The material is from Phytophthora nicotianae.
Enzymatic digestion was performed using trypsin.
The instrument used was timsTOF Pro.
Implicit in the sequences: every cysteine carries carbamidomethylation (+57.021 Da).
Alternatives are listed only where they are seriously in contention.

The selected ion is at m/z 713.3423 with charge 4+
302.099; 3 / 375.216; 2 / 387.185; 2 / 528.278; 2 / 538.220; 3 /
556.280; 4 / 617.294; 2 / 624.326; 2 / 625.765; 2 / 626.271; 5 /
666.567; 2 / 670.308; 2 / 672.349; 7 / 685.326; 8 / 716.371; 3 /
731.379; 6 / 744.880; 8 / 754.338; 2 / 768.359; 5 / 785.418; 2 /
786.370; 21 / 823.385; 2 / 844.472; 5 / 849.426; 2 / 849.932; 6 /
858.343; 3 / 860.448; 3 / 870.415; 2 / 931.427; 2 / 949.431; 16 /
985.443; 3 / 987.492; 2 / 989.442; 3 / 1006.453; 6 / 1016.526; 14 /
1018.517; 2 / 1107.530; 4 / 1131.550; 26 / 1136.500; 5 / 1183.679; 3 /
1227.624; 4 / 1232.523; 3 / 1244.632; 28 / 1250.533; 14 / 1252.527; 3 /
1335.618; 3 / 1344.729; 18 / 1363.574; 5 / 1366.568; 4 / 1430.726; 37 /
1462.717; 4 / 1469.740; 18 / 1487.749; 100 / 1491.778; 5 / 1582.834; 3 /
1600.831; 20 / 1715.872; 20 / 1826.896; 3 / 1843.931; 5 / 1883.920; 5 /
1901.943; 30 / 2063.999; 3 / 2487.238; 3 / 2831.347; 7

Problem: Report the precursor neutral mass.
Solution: A neutral mass of 2849.340 Da follows from (m/z − 1.00728) × 4.

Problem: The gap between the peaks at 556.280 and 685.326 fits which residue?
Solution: Delta = 129.046; match: glutamate (E) (residue mass 129.043).

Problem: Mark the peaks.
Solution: {"y6": 731.379, "y7": 844.472, "y9": 1016.526, "y10": 1131.550, "y11": 1244.632, "y12++": 672.349, "y13": 1430.726, "y14": 1487.749, "y15": 1600.831, "y16": 1715.872, "y18": 1901.943, "b4": 556.280, "b5": 685.326, "b6": 786.370, "b7": 949.431, "b8": 1006.453, "b10": 1250.533, "b10++": 625.765, "b13++": 754.338, "y11-NH3": 1227.624, "y14-H2O": 1469.740, "y15-H2O": 1582.834, "y16-H2O++": 849.426, "y16-NH3++": 849.932, "y17-H2O": 1826.896, "y18-H2O": 1883.920, "b6-H2O": 768.359, "b7-H2O": 931.427, "b8-NH3": 989.442, "b10-H2O": 1232.523, "internal GED": 302.099}

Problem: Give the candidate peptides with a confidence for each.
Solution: KTYYETYGEDLGSVLDGDLHGDFKK, confident, 99%

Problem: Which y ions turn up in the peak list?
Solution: y6, y7, y9, y10, y11, y12, y13, y14, y15, y16 and y18.

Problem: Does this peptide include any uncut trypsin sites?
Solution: 2, located after K1 and K24.

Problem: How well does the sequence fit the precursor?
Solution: Calculation gives m/z 713.3422, hence an error of +0.2 ppm.